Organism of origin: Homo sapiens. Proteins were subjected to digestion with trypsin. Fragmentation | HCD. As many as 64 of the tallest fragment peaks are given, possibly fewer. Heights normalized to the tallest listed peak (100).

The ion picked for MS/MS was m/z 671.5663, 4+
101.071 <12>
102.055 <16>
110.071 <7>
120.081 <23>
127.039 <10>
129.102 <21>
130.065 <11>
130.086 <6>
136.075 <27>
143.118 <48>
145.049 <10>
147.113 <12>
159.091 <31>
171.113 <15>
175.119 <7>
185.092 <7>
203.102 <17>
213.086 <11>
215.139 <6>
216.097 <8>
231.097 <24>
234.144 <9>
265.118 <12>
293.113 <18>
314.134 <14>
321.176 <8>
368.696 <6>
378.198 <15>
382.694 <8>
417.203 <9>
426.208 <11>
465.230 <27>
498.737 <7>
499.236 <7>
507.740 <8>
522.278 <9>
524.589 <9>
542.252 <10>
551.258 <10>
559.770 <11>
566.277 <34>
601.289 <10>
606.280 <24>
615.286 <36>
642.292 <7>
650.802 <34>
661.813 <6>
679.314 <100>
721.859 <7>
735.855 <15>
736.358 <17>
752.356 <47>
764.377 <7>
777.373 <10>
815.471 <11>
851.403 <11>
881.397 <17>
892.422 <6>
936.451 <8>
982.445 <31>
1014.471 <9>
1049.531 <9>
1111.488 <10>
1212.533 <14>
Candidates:
- RVEHNQSYSQAGITETEWTSGSSK at M+1 90%
Modifications: none
Formula: C112H172N34O43
Calculated monoisotopic mass: 2681.2318 Da
Explained intensity: 86%
Protein: Lamina-associated polypeptide 2, isoforms beta/gamma (TMPO, P42167)
Organism: Homo sapiens
Annotated peaks: b12 2+ 679.31, internal-GI-CO 143.12, y7 752.36, b10 2+ 615.29, b11 2+ 650.80, y6 566.28, imm(W) 159.09, y9 982.45, imm(Y) 136.08, y5 465.23, internal-TE 231.10, b10-H2O 2+ 606.28, b2-NH3 2+ 120.08, y1-H2O 129.10, y8 881.40, internal-TE-CO 203.10, b13 2+ M+1 736.36, imm(E) 102.06, b13 2+ 735.86, internal-GI 171.11, y4 378.20, y11 1212.53, y1 147.11, imm(Q) 101.07, internal-TE-H2O 213.09, b7 2+ 426.21, b7 851.40, b9-H2O 2+ 542.25, b9 2+ 551.26, b16 3+ 601.29, b14-H2O 2+ 777.37, y10 1111.49, b8 1014.47, b14 3+ 524.59, b4 522.28, y2 234.14, b7-H2O 2+ 417.20, b6 2+ 382.69, internal-QS 216.10, b8 2+ 507.74, y3 321.18, b6 764.38, b8-H2O 2+ M+1 499.24, imm(H) 110.07, b11-NH3 2+ 642.29, b8-H2O 2+ 498.74, y1-NH3 130.09, b16-H2O 2+ 892.42, internal-IT 215.14